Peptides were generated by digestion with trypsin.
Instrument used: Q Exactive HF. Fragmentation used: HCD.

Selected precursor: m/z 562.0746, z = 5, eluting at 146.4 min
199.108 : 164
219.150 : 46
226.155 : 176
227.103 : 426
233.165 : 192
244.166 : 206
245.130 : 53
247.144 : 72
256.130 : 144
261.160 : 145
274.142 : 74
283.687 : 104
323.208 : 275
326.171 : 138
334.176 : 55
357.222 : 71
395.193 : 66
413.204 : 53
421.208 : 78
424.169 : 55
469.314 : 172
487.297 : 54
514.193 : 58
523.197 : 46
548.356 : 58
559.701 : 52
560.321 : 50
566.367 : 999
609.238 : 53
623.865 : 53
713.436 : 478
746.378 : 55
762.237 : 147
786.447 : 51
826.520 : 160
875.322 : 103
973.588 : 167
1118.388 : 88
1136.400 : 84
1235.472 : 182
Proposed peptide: GPPC[+57.0215]PPC[+57.0215]PAPEFEGGPSVFLFPPKPK (0.60)
Peak annotations:
566.367,y5
713.436,y6
227.103,internal PE
323.208,internal PPK
244.166,y2
233.165,internal FL-CO
226.155,y2-H2O
469.314,y4
973.588,y8
199.108,internal PE-CO
826.520,y7
261.160,internal FL
283.687,y5++
247.144,internal VF
357.222,y6++
395.193,internal PAPE
334.176,internal SVF
487.297,y8++
245.130,internal FP
219.150,internal VF-CO